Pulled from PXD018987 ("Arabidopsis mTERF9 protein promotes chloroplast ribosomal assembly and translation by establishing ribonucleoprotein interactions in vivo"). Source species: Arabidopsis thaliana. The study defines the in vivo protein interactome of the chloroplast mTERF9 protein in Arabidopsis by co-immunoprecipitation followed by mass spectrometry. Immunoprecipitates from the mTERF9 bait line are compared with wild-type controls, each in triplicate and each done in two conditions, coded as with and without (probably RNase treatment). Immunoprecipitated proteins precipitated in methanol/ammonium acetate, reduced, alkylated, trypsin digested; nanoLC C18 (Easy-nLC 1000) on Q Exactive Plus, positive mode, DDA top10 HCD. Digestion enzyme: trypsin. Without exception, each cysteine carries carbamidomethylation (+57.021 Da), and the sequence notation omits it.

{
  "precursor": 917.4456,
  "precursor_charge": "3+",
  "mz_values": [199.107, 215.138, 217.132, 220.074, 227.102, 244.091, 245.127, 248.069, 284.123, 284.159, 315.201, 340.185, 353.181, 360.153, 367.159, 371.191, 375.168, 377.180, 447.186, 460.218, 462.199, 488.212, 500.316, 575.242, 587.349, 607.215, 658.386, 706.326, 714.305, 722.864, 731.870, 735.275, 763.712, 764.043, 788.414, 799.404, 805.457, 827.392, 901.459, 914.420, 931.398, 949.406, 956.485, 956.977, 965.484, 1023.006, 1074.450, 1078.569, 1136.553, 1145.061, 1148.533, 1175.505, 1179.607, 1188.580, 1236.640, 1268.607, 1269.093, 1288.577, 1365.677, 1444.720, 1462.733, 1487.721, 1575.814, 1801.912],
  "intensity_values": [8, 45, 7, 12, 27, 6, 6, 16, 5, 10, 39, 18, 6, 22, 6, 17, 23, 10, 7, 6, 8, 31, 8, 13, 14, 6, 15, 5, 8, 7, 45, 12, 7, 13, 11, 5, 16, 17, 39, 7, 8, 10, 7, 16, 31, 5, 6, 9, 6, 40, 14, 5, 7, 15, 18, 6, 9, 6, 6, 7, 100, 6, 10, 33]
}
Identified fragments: y3 315.201 | y5 500.316 | y6 587.349 | y7 658.386 | y8 805.457 | y9 965.484 | y10 1078.569 | y11 1179.607 | y12 1236.640 | y13 1365.677 | y14 1462.733 | y14²⁺ 731.870 | y15 1575.814 | y15²⁺ 788.414 | y17 1801.912 | y17²⁺ 901.459 | y19²⁺ 1023.006 | y21²⁺ 1145.061 | y22²⁺ 1188.580 | y23²⁺ 1268.607 | b2 215.138 | b3 375.168 | b4 462.199 | b6 706.326 | b8 949.406 | b10 1175.505 | b11 1288.577 | y14-H2O 1444.720 | y14-H2O²⁺ 722.864 | y18-H2O²⁺ 956.485 | y18-NH3²⁺ 956.977 | y21-NH3²⁺ 1136.553 | b8-H2O 931.398 | int PE-CO 199.107 | int PF-CO 217.132 | int CS-CO 220.074 | int PE 227.102 | int DQ 244.091 | int PF 245.127 | int CS 248.069 | int PEG 284.123 | int PEL 340.185 | int PFD 360.153 | int SPFD 447.186 | int PFDQ 488.212 | int PFDQPE 714.305
Sequences that fit:
  TLCSPFDQPELPEGTLCFASGKPAK [0.99]
PTMs: only the fixed ones | Precursor mass error: +2.1 ppm | Cleavages seen: 17 of 24 | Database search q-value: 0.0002 | Precursor neutral mass: 2749.315 Da